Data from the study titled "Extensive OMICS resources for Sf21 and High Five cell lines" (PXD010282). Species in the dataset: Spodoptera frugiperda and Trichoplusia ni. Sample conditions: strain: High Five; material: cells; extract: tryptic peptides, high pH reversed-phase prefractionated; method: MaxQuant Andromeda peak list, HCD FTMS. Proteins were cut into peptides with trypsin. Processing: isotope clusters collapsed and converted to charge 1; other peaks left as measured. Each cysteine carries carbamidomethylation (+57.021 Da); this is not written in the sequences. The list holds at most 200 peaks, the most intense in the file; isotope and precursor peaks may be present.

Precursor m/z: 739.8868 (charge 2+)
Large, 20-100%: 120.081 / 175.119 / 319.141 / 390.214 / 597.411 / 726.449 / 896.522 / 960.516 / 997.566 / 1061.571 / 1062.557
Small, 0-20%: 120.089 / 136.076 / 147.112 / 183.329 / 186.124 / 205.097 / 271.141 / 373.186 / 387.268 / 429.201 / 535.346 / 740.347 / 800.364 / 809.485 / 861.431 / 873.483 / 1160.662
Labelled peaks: y1 at 175.119, y3 at 387.268, y5 at 597.411, y6 at 726.449, y7 at 873.483, y8 at 960.516, y9 at 1061.571, b2 at 205.097, b3 at 319.141, y7-CH4SO at 809.485, y8-CH4SO at 896.522, y9-CH4SO at 997.566, internal GNV at 271.141, imm. F at 120.081
Best candidate: FGNVTSM[Oxidation]EPIVLR, very high
Theoretical neutral mass: 1477.7599 Da
Precursor error: -0.6 ppm
Explained intensity: 77%
Precursor neutral mass: 1477.759 Da
Order taken from the database: F1-G2, P9-I10, V11-L12